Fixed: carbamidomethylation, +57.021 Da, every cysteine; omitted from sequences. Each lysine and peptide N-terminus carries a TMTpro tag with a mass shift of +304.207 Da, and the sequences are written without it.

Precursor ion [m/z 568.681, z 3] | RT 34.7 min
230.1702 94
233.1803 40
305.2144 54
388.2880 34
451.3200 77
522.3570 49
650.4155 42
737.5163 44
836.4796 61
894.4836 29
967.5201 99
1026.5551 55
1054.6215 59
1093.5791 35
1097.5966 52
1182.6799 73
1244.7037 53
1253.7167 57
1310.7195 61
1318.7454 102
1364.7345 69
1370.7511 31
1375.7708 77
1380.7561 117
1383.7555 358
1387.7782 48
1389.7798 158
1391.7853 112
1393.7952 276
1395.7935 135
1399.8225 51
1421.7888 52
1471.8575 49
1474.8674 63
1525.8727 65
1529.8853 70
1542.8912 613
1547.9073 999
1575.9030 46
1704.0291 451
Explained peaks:
- cleaved tag, 305.2144
- y1, 451.3200
- y2, 522.3570
- y3, 650.4155
- b1, 737.5163
- y5, 836.4796
- y6, 967.5201
- b4, 1054.6215
- b5, 1182.6799
- b6, 1253.7167
- precursor, 1704.0291
Matches: {"KMGEQAK": 0.80}

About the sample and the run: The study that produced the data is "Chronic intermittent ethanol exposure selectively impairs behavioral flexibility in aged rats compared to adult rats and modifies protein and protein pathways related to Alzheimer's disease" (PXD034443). The sample material stems from Rattus norvegicus. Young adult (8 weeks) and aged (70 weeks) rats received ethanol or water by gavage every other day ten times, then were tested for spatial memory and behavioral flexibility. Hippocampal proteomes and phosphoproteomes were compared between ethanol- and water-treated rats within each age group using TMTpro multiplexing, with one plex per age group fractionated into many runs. The sample: material: hippocampus; time: young adult (8 weeks old at start); tmt mix: ethanol gavage and water gavage rats; fraction: 12. Peptides were produced with trypsin as the protease. The measurements were made on Q Exactive HF.